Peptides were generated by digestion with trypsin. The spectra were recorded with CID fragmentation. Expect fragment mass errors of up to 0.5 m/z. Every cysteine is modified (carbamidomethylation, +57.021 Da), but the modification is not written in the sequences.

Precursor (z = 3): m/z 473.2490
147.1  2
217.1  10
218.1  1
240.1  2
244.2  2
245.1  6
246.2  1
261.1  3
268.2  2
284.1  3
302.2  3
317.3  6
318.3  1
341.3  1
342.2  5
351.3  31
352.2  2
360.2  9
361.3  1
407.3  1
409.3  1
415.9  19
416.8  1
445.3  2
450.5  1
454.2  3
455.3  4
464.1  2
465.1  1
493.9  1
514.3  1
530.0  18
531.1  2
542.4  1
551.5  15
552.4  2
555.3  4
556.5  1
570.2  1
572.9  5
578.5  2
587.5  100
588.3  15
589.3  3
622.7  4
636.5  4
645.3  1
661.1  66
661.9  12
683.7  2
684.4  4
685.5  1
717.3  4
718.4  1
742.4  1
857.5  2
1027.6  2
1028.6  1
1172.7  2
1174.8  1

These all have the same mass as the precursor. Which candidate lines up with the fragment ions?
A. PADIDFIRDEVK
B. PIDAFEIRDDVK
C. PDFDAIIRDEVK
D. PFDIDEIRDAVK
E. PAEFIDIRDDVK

The answer is D, PFDIDEIRDAVK.

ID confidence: 99%
Annotated peaks: 587.5 is y10^2+ | 661.1 is y11^2+ | 351.3 is y6^2+ | 415.9 is y7^2+ or b7^2+ | 530.0 is y9^2+ | 551.5 is b9^2+ | 588.3 is y5 or b5 | 217.1 is a2 | 360.2 is b3 | 245.1 is b2 | 317.3 is y3 | 684.4 is y6-17 | 455.3 is b4-18 | 717.3 is b6 | 636.5 is b11^2+ | 147.1 is y1 | 445.3 is a4 | 361.3 is b3 isotope | 718.4 is b6 isotope | 685.5 is y6-17 isotope